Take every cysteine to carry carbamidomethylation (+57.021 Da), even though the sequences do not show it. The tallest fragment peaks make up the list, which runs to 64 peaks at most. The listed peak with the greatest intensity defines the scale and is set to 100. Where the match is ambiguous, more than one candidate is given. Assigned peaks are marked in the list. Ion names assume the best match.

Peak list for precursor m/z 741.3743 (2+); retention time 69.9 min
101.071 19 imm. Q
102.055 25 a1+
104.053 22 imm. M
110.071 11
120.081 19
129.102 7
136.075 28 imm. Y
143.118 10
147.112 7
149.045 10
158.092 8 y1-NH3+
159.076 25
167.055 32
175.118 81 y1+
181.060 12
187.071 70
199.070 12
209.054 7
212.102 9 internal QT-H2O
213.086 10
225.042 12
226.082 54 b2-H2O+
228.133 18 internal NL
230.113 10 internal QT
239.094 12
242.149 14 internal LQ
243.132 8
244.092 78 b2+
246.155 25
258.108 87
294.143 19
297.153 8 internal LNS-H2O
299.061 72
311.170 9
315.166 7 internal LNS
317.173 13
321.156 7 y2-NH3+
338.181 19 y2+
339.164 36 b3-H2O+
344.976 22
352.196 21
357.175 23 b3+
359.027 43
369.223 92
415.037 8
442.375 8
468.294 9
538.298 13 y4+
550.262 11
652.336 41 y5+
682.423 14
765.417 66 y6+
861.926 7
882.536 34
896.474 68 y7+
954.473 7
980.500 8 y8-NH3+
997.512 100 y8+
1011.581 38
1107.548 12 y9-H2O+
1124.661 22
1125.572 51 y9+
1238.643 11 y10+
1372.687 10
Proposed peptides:
  ENLQTMLNSLYR, confident
Molecular formula: C63H104N18O21S; Calculated monoisotopic mass: 1480.7344 Da; Mass error: -0.2 ppm; Share of listed intensity explained: 50%; Bonds covered: 9 of 11; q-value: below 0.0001; Source protein: Uncharacterized protein (HMPREF9195_01359, A0AA87TGH2); Observed mass: 1480.734 Da; Residues the ladder does not order: E1-N2, S9-L10
Another precursor seems to contribute: DAAVLESLTLVPPR (2+), giving b2+ 187.07, b3+ 258.11, y3+ 369.22, y4+ 468.29, y6+ 682.42, y8+ 882.54, y9+ 1011.58, y10+ 1124.66

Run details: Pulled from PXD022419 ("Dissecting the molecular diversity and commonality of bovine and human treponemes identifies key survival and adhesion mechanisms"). Conditions of this sample: material: cell pellet. Digestion enzyme: trypsin. Analysis was carried out on Q Exactive.